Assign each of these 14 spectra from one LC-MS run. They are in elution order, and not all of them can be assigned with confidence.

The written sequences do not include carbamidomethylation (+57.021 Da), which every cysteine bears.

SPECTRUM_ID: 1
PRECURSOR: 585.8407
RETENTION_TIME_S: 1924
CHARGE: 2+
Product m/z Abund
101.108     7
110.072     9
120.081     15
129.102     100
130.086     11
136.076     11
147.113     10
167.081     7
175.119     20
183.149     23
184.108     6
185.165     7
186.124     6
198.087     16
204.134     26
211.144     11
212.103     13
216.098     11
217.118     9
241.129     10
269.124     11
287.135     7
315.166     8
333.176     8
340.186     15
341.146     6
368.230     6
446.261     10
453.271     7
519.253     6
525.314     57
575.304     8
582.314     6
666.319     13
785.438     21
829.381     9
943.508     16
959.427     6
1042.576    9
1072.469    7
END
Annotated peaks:
147.113  y1
204.134  y2
333.176  y3
446.261  y4
575.304  y5
785.438  y7
943.508  y9
1042.576  y10
129.102  y1-H2O
130.086  y1-NH3
186.124  y2-H2O
315.166  y3-H2O
211.144  b2-NH3
368.230  b4-H2O
101.108  a1
340.186  PIE internal
453.271  PIEL internal
582.314  PIELE internal
Peptide: KVGTPIELEGK, probability 99%
Elemental formula: C52H91N13O17
Calculated monoisotopic mass: 1169.6656 Da
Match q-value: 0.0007
From protein: DUF4330 domain-containing protein (Synpcc7942_1932, Q31LV7)
Neutral mass: 1169.667 Da

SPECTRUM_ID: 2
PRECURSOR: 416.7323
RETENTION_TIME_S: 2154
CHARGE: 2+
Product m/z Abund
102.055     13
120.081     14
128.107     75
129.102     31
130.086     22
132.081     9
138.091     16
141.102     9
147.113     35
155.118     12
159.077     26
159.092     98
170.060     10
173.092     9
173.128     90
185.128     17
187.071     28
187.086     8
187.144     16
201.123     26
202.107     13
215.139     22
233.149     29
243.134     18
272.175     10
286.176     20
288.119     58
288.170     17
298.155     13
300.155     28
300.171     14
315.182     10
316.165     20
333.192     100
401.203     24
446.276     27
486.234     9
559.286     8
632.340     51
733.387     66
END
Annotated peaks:
147.113  y1
333.192  y2
446.276  y3
632.340  y5
733.387  y6
201.123  b2
129.102  y1-H2O
130.086  y1-NH3
315.182  y2-H2O
316.165  y2-NH3
173.128  a2
159.077  TG internal
187.071  GE internal
215.139  EL-CO internal
243.134  EL internal
272.175  LW-CO internal
288.119  TGE internal
300.155  GEL internal
300.171  LW internal
401.203  TGEL internal
486.234  GELW internal
102.055  immonium E
159.092  immonium W
Peptide: VTGELWK, probability 99%
Elemental formula: C39H61N9O11
Calculated monoisotopic mass: 831.4491 Da
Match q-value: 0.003
From protein: Nitrate/nitrite binding protein NrtA (nrtA, P38043)
Neutral mass: 831.450 Da

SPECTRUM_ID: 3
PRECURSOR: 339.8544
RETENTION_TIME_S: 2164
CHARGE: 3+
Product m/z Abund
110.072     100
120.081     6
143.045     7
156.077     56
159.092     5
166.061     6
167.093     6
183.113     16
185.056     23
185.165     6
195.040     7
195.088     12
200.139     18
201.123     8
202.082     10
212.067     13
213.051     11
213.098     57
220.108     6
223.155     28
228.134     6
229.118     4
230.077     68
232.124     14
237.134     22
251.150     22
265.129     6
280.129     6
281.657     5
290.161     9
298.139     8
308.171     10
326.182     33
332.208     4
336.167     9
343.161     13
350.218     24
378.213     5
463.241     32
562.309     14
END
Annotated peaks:
156.077  y1
213.098  y2
326.182  y3
463.241  y4
232.124  y4^2
562.309  y5
281.657  y5^2
229.118  b2
343.161  b3
195.088  y2-H2O
308.171  y3-H2O
201.123  a2
200.139  NL-CO internal
202.082  DN-CO internal
223.155  HI-CO internal
228.134  NL internal
230.077  DN internal
237.134  VH internal
251.150  HI internal
350.218  LVH internal
110.072  immonium H
Peptide: LDNLVHIGH, probability 99%
Elemental formula: C45H72N14O13
Calculated monoisotopic mass: 1016.5403 Da
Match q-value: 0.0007
From protein: UDP-3-O-acylglucosamine N-acyltransferase (lpxD, Q31N90)
Neutral mass: 1016.541 Da

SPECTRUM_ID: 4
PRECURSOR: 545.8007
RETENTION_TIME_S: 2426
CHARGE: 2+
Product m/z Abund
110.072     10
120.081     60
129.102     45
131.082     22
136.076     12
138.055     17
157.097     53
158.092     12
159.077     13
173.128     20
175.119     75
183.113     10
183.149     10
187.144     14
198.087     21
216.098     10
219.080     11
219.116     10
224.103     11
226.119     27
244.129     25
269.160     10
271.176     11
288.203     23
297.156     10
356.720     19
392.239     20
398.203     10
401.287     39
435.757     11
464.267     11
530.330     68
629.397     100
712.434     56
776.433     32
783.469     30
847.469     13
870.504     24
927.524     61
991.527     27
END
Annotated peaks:
175.119  y1
288.203  y2
401.287  y3
530.330  y4
629.397  y5
776.433  y6
847.469  y7
991.527  y9
157.097  b2
244.129  b3
158.092  y1-NH3
271.176  y2-NH3
712.434  y6-CH4SO
783.469  y7-CH4SO
870.504  y8-CH4SO
927.524  y9-CH4SO
226.119  b3-H2O
297.156  b4-H2O
398.203  b5-CH4SO
129.102  a2
131.082  SA-CO internal
159.077  SA internal
198.087  GSA-H2O internal
216.098  GSA internal
219.080  AM(ox) internal
Peptide: VGSAM(ox)VELLR, probability 99%
Elemental formula: C46H83N13O15S
Calculated monoisotopic mass: 1089.5852 Da
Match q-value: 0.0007
From protein: Cytochrome b6 (petB, Q54711)
Neutral mass: 1089.587 Da

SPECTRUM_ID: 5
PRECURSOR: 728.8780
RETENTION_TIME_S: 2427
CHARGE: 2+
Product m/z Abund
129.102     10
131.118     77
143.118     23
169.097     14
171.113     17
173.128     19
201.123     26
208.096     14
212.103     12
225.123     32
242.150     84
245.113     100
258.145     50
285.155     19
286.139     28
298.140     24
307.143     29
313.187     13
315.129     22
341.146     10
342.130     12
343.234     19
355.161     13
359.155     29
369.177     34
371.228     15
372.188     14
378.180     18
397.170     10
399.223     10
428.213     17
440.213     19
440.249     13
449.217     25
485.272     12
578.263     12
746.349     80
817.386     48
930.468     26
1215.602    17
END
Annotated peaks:
307.143  y2
378.180  y3
449.217  y4
578.263  y5
746.349  y7
817.386  y8
930.468  y9
1215.602  y12
242.150  b2
313.187  b3
428.213  b4
129.102  y1-H2O
225.123  b2-NH3
286.139  ADV internal
298.140  PAE internal
315.129  QAD internal
369.177  APAE internal
399.223  ADVI internal
440.213  PAEAA internal
Peptide: LQADVIAPAEAACK, probability 99%
Elemental formula: C62H105N17O21S
Calculated monoisotopic mass: 1455.7392 Da
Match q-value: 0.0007
From protein: Band 7 protein (SEA0027, Q54704)
Neutral mass: 1455.741 Da

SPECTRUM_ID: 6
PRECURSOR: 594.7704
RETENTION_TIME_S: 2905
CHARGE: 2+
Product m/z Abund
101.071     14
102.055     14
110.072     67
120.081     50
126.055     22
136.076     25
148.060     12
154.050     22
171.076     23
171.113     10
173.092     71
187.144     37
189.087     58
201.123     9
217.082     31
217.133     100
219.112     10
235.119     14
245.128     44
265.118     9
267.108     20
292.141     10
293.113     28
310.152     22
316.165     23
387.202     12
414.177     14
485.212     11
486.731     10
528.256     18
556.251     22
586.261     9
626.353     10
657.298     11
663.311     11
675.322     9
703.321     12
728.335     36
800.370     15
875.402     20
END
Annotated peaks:
173.092  y2
310.152  y3
586.261  y5
657.298  y6
728.335  y7
875.402  y8
486.731  y9^2
217.082  b2
292.141  y3-H2O
189.087  a2
316.165  PFA internal
387.202  PFAA internal
414.177  FEH internal
485.212  AFEH internal
663.311  PFAAFE internal
102.055  immonium E
110.072  immonium H
120.081  immonium F
Peptide: SEPFAAFEHPG, probability 99%
Elemental formula: C55H73N13O17
Calculated monoisotopic mass: 1187.5247 Da
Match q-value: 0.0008
From protein: Transcriptional regulator, XRE family with cupin sensor domain (Synpcc7942_2038, Q31LK1)
Neutral mass: 1187.526 Da

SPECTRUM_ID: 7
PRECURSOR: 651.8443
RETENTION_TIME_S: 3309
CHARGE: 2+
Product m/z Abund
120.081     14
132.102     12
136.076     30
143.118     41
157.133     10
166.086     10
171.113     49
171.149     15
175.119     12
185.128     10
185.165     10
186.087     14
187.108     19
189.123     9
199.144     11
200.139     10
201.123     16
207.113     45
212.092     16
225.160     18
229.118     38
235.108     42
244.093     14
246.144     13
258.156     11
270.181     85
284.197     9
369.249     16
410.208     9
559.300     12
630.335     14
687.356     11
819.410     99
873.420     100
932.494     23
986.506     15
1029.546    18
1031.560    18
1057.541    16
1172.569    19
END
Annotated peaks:
132.102  y1
246.144  y2
258.156  b2
559.300  b5
630.335  b6
687.356  b7
873.420  b9
986.506  b10
1057.541  b11
229.118  y2-NH3
1029.546  a11
244.093  GAD internal
120.081  immonium F
Peptide: RTPGFAGADLANL, probability 99%
Elemental formula: C57H91N17O18
Calculated monoisotopic mass: 1301.6728 Da
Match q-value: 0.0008
From protein: ATP-dependent zinc metalloprotease FtsH (ftsH, Q31PP7)
Neutral mass: 1301.674 Da

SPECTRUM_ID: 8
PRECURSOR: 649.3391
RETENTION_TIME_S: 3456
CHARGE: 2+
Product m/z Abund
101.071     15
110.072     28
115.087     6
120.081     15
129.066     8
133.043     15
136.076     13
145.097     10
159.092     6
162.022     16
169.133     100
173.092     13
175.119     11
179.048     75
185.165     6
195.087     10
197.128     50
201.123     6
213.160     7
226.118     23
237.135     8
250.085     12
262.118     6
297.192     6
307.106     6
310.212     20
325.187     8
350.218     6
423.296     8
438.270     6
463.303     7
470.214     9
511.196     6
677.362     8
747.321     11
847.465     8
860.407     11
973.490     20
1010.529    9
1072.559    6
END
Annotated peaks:
179.048  y1
250.085  y2
307.106  y3
511.196  y5
747.321  y7
860.407  y8
973.490  y9
1072.559  y10
129.066  b2
226.118  b3
325.187  b4
438.270  b5
101.071  a2
297.192  a4
169.133  PV-CO internal
185.165  VL-CO internal
195.087  HG internal
197.128  PV internal
213.160  VL internal
237.135  VH internal
262.118  GFG internal
310.212  PVL internal
350.218  LVH internal
423.296  PVLL internal
463.303  LLVH internal
110.072  immonium H
120.081  immonium F
133.043  immonium C(cam)
Peptide: GAPVLLVHGFGAC, probability 99%
Elemental formula: C59H92N16O15S
Calculated monoisotopic mass: 1296.6649 Da
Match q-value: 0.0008
From protein: AB hydrolase-1 domain-containing protein (Synpcc7942_0234, Q31RQ3)
Neutral mass: 1296.664 Da

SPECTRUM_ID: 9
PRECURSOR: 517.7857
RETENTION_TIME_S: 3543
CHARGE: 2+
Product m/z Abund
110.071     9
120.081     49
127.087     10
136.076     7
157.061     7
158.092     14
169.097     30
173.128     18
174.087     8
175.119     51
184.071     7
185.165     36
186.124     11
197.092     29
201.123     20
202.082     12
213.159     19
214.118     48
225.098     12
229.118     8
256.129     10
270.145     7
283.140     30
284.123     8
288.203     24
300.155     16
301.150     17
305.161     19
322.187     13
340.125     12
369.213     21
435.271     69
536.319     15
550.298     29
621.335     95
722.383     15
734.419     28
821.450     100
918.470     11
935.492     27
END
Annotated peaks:
175.119  y1
322.187  y2
435.271  y3
550.298  y4
621.335  y5
734.419  y6
821.450  y7
935.492  y8
214.118  b2
301.150  b3
158.092  y1-NH3
305.161  y2-NH3
918.470  y8-NH3
197.092  b2-NH3
283.140  b3-H2O
284.123  b3-NH3
186.124  a2
173.128  SL-CO internal
174.087  NS-CO internal
184.071  NS-H2O internal
201.123  SL internal
202.082  NS internal
229.118  DL internal
300.155  LAD internal
120.081  immonium F
Peptide: VNSLADLFR, probability 99%
Elemental formula: C46H75N13O14
Calculated monoisotopic mass: 1033.5556 Da
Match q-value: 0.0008
From protein: NAD-dependent epimerase/dehydratase domain-containing protein (Synpcc7942_1087, Q31PA2)
Neutral mass: 1033.557 Da

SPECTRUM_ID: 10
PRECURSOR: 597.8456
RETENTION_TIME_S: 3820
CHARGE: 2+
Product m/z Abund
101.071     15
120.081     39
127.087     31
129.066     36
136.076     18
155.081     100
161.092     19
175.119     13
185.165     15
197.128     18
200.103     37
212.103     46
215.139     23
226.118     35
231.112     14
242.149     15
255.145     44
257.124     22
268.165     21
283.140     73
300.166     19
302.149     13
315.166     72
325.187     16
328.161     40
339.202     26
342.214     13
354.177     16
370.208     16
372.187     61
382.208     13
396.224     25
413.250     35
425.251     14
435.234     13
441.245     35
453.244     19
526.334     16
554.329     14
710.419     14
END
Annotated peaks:
161.092  y2
315.166  y4
372.187  y5
129.066  b2
200.103  b3
328.161  b5
441.245  b6
554.329  b7
710.419  b9
101.071  a2
300.166  a5
413.250  a6
526.334  a7
212.103  GPG internal
226.118  PGA internal
242.149  AGI internal
257.124  GAAG internal
268.165  IGP internal
283.140  GPGA internal
325.187  GIGP internal
Peptide: AGAAGILVGIGPGAA, probability 99%
Elemental formula: C53H91N15O16
Calculated monoisotopic mass: 1193.6768 Da
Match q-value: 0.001
Neutral mass: 1193.677 Da

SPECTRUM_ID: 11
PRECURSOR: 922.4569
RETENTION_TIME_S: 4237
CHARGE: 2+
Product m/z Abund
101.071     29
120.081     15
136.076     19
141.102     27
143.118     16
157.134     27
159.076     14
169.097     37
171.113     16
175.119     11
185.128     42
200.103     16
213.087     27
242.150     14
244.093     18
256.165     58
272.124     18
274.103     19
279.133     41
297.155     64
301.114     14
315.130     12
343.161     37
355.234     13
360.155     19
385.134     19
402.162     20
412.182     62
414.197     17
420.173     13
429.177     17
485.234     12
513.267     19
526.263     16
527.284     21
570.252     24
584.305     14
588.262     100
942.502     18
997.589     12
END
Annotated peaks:
420.173  y4
588.262  y6
185.128  b2
256.165  b3
355.234  b4
527.284  b6
159.076  y2-H2O
274.103  y3-H2O
402.162  y4-H2O
570.252  y6-H2O
157.134  a2
272.124  VGD internal
297.155  PAQ internal
301.114  QDG internal
315.130  AQD internal
343.161  AVGD internal
360.155  PDF internal
412.182  PAQD internal
101.071  immonium Q
120.081  immonium F
Peptide: AIAVGDVAPDFSLPAQDGT, probability 90%
Elemental formula: C81H126N20O29
Calculated monoisotopic mass: 1842.9000 Da
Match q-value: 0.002
From protein: thioredoxin-dependent peroxiredoxin (Synpcc7942_1942, Q31LU7)
Neutral mass: 1842.899 Da

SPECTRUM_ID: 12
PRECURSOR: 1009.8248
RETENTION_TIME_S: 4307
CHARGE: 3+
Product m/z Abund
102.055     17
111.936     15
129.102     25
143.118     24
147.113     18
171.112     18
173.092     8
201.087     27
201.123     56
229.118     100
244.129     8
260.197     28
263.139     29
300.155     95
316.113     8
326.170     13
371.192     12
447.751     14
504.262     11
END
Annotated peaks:
147.113  y1
260.197  y2
504.262  y4
229.118  b2
300.155  b3
129.102  y1-H2O
201.123  a2
143.118  AV-CO internal
171.112  AV internal
173.092  EA-CO internal
201.087  EA internal
244.129  DK internal
316.113  DEA internal
371.192  EAVA internal
102.055  immonium E
Peptide: VEAVAETDEALLDKYFEDGDLSIEDIK, probability 60%; something unlisted, probability 40%
Neutral mass: 3026.453 Da

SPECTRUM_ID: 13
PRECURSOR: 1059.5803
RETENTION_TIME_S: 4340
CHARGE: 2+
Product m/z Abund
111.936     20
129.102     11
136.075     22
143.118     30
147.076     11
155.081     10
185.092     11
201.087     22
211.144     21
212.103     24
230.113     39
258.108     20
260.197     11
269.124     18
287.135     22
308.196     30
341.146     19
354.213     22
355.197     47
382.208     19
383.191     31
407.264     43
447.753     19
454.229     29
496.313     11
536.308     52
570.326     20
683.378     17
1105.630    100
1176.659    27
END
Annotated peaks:
260.197  y2
570.326  y4
1105.630  y9
1176.659  y10
230.113  b2
287.135  b3
129.102  y1-H2O
212.103  b2-H2O
269.124  b3-H2O
382.208  b4-H2O
383.191  b4-NH3
454.229  b5-NH3
201.087  AE internal
211.144  PL internal
258.108  AEG internal
308.196  PPL internal
407.264  PPLV internal
536.308  PPLVE internal
683.378  PPLVEF internal
136.075  immonium Y
Peptide: QTGIAEGTAIAPPLVEFYLK, probability 90%
Elemental formula: C99H156N22O29
Calculated monoisotopic mass: 2117.1409 Da
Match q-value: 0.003
Neutral mass: 2117.146 Da

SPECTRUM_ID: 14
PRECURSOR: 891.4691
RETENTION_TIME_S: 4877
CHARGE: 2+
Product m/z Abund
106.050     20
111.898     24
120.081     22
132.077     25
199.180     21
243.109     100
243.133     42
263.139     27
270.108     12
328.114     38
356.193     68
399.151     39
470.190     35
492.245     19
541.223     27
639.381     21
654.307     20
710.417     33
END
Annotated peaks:
106.050  y1
243.109  b2
356.193  b3
639.381  b6
710.417  b7
243.133  LE internal
328.114  PDD internal
399.151  APDD internal
470.190  PDDAA internal
541.223  PDDAAA internal
Peptide: NQLLGLAPDDAAALLEAS, probability 85%; something unlisted, probability 15%
Elemental formula: C77H128N20O28
Calculated monoisotopic mass: 1780.9207 Da
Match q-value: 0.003
Neutral mass: 1780.924 Da

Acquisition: Biological source: Synechococcus elongatus PCC 7942 = FACHB-805. Sample conditions: strain: PCC 7942; material: isolated thylakoid membranes; genotype: wild type; medium: BG11; treatment: growth light (40 µmol photons m-2 s-1); time: 14 days. The digesting enzyme was trypsin. These spectra were measured on Q Exactive.